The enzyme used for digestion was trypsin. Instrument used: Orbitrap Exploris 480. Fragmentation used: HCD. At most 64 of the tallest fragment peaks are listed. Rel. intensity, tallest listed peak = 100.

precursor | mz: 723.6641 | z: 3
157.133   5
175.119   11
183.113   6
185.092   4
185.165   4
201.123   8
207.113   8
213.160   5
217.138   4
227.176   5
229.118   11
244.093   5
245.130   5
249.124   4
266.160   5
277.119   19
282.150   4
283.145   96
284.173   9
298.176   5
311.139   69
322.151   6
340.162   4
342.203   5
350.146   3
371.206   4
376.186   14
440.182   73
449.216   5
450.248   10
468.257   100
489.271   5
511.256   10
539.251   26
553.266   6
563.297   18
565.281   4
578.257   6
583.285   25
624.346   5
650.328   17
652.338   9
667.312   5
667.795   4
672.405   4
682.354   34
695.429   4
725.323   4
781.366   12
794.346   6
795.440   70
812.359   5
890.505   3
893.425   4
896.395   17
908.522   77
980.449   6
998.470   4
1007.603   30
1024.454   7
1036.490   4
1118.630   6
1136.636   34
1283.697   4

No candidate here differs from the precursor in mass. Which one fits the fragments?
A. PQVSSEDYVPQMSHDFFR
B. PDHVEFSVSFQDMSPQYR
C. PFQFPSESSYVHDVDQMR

Option B: PDHVEFSVSFQDMSPQYR.

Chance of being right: 0.99
Assigned peaks: 175.119 [y1], 185.092 [a2], 282.150 [y4^2+], 322.151 [a3], 350.146 [b3], 376.186 [internal-VEF], 440.182 [y7-NH3^2+], 449.216 [b4], 563.297 [y4], 578.257 [b5], 650.328 [y5], 725.323 [b6], 781.366 [y6], 794.346 [b7-H2O], 812.359 [b7], 893.425 [b8-H2O], 896.395 [y7], 980.449 [b9-H2O], 998.470 [b9], 1024.454 [y8]